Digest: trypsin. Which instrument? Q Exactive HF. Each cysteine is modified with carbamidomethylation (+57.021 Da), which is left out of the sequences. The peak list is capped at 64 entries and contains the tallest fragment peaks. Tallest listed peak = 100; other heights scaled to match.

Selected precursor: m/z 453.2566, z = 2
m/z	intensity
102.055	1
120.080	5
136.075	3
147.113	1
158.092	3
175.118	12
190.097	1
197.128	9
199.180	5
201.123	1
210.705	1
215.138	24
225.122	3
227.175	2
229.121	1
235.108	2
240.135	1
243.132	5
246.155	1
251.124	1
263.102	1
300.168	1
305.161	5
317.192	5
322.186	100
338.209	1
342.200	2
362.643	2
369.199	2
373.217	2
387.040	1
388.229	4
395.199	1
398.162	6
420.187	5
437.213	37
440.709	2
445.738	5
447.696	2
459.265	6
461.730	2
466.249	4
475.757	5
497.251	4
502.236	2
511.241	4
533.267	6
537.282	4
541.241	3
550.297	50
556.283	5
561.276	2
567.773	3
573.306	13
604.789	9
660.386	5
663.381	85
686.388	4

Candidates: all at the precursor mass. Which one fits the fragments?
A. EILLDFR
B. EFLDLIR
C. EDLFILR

EILLDFR, option A. b and y ions matched in the spectrum: 6 for A, 1 for B and 1 for C.

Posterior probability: 99%
What each peak is: 175.12: y1 | 322.19: y2 | 437.21: y3 | 550.30: y4 | 663.38: y5 | 243.13: b2 | 158.09: y1-NH3 | 305.16: y2-NH3 | 420.19: y3-NH3 | 533.27: y4-NH3 | 225.12: b2-H2O | 338.21: b3-H2O | 102.06: a1 | 215.14: a2 | 199.18: internal IL-CO | 227.18: internal IL | 235.11: internal DF-CO | 263.10: internal DF | 342.20: internal LLD | 120.08: imm F